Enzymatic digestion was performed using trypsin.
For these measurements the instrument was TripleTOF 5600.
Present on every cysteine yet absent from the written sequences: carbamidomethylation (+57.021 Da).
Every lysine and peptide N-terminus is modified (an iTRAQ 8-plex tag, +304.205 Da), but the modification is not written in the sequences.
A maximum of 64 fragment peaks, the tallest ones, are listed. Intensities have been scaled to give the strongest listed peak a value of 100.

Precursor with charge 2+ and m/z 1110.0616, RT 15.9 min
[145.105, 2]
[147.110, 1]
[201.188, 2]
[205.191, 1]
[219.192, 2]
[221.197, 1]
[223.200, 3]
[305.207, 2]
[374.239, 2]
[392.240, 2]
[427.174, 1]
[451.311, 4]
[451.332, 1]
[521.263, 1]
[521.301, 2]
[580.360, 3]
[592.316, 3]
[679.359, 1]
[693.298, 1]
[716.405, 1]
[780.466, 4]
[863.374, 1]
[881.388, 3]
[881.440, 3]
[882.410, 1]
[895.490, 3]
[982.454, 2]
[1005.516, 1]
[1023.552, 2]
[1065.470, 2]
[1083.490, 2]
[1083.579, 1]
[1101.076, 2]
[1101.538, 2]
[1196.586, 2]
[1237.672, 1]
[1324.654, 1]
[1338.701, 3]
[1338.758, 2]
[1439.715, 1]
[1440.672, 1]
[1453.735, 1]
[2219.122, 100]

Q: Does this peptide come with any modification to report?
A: No, there is none to report.

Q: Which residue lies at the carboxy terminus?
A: That is lysine (K).

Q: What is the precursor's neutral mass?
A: 2218.109 Da, where the mass equals 2 times (m/z − 1.00728).

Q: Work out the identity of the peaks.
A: y1 = 451.311, y2 = 580.360, y4 = 780.466, y5 = 895.490, y6 = 1023.552, y8 = 1237.672, y9 = 1338.758, y10 = 1453.735, b1 = 392.240, b3 = 592.316, b4 = 679.359, b6 = 881.388, b7 = 982.454, b8 = 1083.490, b9 = 1196.586, b10 = 1324.654, b8-18 = 1065.470, prec-18^2 = 1101.076, prec-17^2 = 1101.538, prec = 2219.122, tag ion = 305.207

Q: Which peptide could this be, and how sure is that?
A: SEASSDTTLQDSLEK (confident)